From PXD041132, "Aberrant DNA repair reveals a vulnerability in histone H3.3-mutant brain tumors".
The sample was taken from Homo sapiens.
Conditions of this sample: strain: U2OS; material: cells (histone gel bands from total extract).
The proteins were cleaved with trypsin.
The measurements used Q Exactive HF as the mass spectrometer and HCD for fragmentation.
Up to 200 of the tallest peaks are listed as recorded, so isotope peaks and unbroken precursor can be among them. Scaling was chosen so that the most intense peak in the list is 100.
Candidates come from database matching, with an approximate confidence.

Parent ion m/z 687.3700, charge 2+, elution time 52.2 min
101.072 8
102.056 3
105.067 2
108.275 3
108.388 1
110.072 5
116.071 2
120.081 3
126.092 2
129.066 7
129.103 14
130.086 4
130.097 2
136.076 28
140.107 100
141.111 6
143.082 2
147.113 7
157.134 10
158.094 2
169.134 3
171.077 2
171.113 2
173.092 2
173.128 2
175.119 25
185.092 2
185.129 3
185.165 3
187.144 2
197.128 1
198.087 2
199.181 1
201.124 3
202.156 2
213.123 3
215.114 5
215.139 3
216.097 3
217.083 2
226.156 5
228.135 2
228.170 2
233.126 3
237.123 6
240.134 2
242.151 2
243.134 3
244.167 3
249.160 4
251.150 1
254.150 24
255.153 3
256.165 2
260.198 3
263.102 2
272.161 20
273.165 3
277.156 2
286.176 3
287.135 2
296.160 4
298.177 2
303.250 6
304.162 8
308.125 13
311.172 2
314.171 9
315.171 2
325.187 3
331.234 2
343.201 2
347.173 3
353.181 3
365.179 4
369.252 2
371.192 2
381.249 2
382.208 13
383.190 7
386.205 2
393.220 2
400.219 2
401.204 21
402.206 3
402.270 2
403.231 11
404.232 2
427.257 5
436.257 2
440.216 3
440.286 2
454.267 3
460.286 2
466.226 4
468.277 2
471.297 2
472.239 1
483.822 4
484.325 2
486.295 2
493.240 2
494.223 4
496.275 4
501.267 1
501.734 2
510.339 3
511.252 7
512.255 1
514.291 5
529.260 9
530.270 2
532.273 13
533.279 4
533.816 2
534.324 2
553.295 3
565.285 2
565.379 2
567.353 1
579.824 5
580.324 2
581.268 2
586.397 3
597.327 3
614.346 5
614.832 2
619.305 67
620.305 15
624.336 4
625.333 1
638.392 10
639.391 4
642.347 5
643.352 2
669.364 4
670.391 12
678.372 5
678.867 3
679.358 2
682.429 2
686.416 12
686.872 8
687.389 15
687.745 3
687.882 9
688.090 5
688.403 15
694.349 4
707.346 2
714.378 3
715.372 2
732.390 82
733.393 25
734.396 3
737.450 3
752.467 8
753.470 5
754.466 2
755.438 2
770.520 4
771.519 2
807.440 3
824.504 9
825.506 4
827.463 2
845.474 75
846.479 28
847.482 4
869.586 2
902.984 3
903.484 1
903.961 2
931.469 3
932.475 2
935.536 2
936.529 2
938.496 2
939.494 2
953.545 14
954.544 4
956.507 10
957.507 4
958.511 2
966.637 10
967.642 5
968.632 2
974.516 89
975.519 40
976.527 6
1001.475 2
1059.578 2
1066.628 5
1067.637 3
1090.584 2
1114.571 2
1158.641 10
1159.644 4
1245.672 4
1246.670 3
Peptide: GASK(prop)EILSEVER (strong)
Modifications: propionylation on K4 | Theoretical neutral mass: 1372.7198 Da | Mass error: +4.1 ppm | Matched intensity: 55% | Bonds covered: 10 of 11 | From protein: T-complex protein 1 subunit gamma (CCT3, P49368) | Precursor neutral mass: 1372.725 Da | Residues the ladder does not order: G1-A2
What each peak is: 101.072 [a2], 102.056 [immonium E], 129.066 [b2], 158.094 [y1-NH3], 173.128 [internal-LS-CO], 175.119 [y1], 198.087 [b3-H2O], 201.124 [internal-LS], 215.139 [internal-EI-CO], 216.097 [b3], 217.083 [internal-SE], 243.134 [internal-EI], 244.167 [internal-SK(prop)-CO], 254.150 [internal-SK(prop)-H2O], 255.153 [internal-SK(prop)-H2O isotope], 272.161 [internal-SK(prop)], 273.165 [internal-SK(prop) isotope], 286.176 [internal-K(prop)E-CO], 287.135 [y2-NH3], 296.160 [internal-K(prop)E-H2O], 304.162 [y2], 314.171 [internal-K(prop)E], 325.187 [internal-ASK(prop)-H2O], 343.201 [internal-ASK(prop)], 382.208 [b4-H2O], 383.190 [b4-NH3], 386.205 [y3-NH3], 400.219 [b4], 401.204 [internal-SK(prop)E], 402.206 [internal-SK(prop)E isotope], 403.231 [y3], 404.232 [y3 isotope], 427.257 [internal-K(prop)EI], 472.239 [internal-ASK(prop)E], 501.267 [a5], 511.252 [b5-H2O], 512.255 [b5-H2O isotope], 514.291 [internal-SK(prop)EI], 529.260 [b5], 532.273 [y4], 533.279 [y4 isotope], 579.824 [y9^2+], 580.324 [y9^2+ isotope], 619.305 [y5], 620.305 [y5 isotope], 624.336 [b6-H2O], 642.347 [b6], 643.352 [b6 isotope], 714.378 [y6-H2O], 732.390 [y6], 733.393 [y6 isotope], 734.396 [y6 2nd isotope], 755.438 [b7], 827.463 [y7-H2O], 845.474 [y7], 846.479 [y7 isotope], 847.482 [y7 2nd isotope], 956.507 [y8-H2O], 957.507 [y8-H2O isotope], 958.511 [y8-H2O 2nd isotope], 974.516 [y8], 975.519 [y8 isotope], 976.527 [y8 2nd isotope], 1158.641 [y9], 1159.644 [y9 isotope], 1245.672 [y10], 1246.670 [y10 isotope]